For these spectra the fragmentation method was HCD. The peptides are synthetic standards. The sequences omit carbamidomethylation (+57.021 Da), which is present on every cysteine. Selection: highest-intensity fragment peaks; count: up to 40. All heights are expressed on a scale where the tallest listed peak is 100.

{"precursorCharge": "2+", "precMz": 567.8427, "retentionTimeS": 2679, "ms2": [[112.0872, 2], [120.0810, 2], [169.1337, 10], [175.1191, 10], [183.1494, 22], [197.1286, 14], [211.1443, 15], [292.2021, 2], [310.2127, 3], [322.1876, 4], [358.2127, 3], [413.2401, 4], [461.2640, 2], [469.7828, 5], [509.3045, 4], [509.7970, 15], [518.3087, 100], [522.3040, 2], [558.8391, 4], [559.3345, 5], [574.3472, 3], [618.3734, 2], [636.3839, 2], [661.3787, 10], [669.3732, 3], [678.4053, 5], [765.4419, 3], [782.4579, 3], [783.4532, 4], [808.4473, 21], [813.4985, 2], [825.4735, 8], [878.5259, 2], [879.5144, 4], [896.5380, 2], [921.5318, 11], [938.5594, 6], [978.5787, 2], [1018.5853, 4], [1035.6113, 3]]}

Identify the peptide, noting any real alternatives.
VPLFSLRFR
Posterior probability: 0.99

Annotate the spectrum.
175.1191: y1; 322.1876: y2; 678.4053: y5; 825.4735: y6; 413.2401: y6²⁺; 938.5594: y7; 469.7828: y7²⁺; 1035.6113: y8; 518.3087: y8²⁺; 197.1286: b2; 310.2127: b3; 813.4985: b7; 461.2640: y3-NH3; 574.3472: y4-NH3; 661.3787: y5-NH3; 808.4473: y6-NH3; 921.5318: y7-NH3; 1018.5853: y8-NH3; 509.3045: y8-H2O²⁺; 509.7970: y8-NH3²⁺; 292.2021: b3-H2O; 169.1337: a2; 558.8391: precursor-H2O²⁺; 559.3345: precursor-NH3²⁺; 183.1494: PL-CO internal; 211.1443: PL internal; 358.2127: PLF internal; 112.0872: R-NH3 immonium; 120.0810: F immonium

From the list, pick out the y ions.
y1, y2, y5, y6, y7 and y8.

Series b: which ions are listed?
b2, b3 and b7.

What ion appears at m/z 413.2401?
m/z 413.2401 is y6²⁺: the last 6 residues (FSLRFR), charge 2+.

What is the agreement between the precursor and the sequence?
Calculated m/z: 567.8428; error: -0.1 ppm.